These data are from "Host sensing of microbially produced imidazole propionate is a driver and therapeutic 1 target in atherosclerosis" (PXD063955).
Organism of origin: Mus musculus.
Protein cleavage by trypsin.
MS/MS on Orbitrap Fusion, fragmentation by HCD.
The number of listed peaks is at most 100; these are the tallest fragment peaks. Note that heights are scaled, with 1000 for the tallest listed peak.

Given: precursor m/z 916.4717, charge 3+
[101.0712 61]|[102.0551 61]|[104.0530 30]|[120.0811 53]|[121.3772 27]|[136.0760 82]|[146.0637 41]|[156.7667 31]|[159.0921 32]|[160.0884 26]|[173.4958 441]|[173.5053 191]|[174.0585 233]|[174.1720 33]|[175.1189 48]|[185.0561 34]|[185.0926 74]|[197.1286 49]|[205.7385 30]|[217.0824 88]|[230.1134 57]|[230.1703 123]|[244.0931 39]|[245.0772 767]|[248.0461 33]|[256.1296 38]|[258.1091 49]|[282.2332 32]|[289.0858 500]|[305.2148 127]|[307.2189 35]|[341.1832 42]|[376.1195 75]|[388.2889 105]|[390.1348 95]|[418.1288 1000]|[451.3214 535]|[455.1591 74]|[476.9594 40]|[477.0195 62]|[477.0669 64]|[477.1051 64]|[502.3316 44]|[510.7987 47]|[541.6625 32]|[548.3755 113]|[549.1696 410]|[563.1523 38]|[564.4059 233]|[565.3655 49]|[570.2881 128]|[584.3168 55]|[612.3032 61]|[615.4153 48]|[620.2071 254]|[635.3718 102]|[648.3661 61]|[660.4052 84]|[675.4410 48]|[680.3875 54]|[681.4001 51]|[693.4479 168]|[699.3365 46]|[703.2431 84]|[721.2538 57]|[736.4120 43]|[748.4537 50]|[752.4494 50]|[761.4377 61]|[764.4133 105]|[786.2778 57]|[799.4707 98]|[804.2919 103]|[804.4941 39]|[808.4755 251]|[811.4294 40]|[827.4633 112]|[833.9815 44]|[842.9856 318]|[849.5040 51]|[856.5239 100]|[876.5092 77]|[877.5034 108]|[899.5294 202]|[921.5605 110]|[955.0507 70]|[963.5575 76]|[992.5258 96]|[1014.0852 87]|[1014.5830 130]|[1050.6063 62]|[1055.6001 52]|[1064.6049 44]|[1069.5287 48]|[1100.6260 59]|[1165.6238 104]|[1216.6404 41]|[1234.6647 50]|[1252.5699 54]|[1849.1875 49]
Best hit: (ac)-MDEMATTQISK(tmtpro)DELDELK(tmtpro) - 99%
Elemental formula: C104[13C]14H197N23[15N]4O42S2
Mass error: +1.1 ppm
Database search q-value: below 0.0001
Taxon: Mus musculus
Order taken from the database: none
Labelled peaks: 101.0712 immonium Q, 102.0551 immonium E, 104.0530 immonium M, 146.0637 a(1), 174.0585 b(1), 217.0824 internal-DE-CO, 230.1134 internal-TQ, 245.0772 internal-DE, 289.0858 b(2), 305.2148 cleaved tag, 376.1195 internal-DEM, 390.1348 a(3), 418.1288 b(3), 451.3214 y(1), 549.1696 b(4), 564.4059 y(2), 620.2071 b(5), 635.3718 internal-SK(tmtpro)D, 675.4410 y(3)-H2O, 693.4479 y(3), 703.2431 b(6)-H2O, 721.2538 b(6), 748.4537 internal-ISK(tmtpro)D, 764.4133 internal-SK(tmtpro)DE, 799.4707 y(8)++, 804.2919 b(7)-H2O, 808.4755 y(4), 833.9815 y(9)-H2O++, 842.9856 y(9)++, 899.5294 y(10)++, 921.5605 y(5), 955.0507 y(11)-NH3++, 963.5575 y(11)++, 1014.0852 y(12)++, 1014.5830 y(12)++ 13C, 1050.6063 y(6), 1055.6001 y(13)-H2O++, 1064.6049 y(13)++, 1165.6238 y(7)